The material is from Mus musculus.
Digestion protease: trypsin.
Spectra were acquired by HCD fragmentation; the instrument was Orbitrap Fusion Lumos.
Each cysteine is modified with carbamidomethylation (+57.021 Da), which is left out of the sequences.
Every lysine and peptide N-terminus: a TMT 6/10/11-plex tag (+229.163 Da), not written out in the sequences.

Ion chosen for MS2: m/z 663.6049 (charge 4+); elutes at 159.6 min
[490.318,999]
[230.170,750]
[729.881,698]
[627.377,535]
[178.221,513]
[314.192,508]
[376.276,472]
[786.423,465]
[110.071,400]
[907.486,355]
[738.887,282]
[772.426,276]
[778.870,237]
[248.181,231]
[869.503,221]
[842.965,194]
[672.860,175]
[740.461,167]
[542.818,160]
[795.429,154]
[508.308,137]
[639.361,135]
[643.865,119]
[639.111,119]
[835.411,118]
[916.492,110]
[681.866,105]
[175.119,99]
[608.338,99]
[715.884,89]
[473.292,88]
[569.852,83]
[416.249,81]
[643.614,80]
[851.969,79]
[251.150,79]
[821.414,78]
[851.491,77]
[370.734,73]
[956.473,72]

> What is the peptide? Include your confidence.
WQNKS[Phospho]MENLIELHNK (99%)

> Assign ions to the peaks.
376.28 = y1; 490.32 = y2; 627.38 = y3; 314.19 = y3^2; 740.46 = y4; 370.73 = y4^2; 869.50 = y5; 416.25 = b1; 508.31 = b4^2; 778.87 = b8^2; 835.41 = b9^2; 956.47 = b11^2; 473.29 = y2-NH3; 851.49 = y5-H2O; 542.82 = b5-H3PO4^2; 608.34 = b6-H3PO4^2; 672.86 = b7-H3PO4^2; 729.88 = b8-H3PO4^2; 786.42 = b9-H3PO4^2; 842.97 = b10-H3PO4^2; 907.49 = b11-H3PO4^2; 639.11 = precursor-H3PO4^4; 251.15 = internal LH; 110.07 = imm. H; 230.17 = whole tag; 639.36 = precursor-H3PO4^4 M+1

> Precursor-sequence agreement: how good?
With a calculated m/z of 663.6050, the error comes to -0.2 ppm.

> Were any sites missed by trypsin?
Uncut after K4; total 1.

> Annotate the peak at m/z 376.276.
At m/z 376.276 the ion is y1, which denotes the last residue (K), charge 1+.